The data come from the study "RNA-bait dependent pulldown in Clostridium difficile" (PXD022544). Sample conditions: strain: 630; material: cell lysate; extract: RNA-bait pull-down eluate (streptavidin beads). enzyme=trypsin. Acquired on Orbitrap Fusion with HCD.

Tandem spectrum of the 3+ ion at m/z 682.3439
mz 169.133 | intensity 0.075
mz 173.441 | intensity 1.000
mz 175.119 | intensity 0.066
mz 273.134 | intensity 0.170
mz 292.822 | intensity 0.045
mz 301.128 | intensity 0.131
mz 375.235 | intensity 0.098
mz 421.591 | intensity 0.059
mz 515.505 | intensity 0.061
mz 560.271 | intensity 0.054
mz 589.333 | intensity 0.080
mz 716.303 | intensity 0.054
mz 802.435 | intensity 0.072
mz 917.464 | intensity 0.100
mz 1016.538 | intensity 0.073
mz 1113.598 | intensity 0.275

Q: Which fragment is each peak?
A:
| m/z | ion |
|---|---|
| 175.119 | y1 +R |
| 375.235 | y3 +IS |
| 589.333 | y5 +VD |
| 802.435 | y7 +NV |
| 917.464 | y8 +D |
| 1016.538 | y9 +V |
| 1113.598 | y10 +P |
| 301.128 | b2 +HY |
| 273.134 | a2 |

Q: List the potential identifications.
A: HYIM(ox)ENKPVDNVVDISR (firm)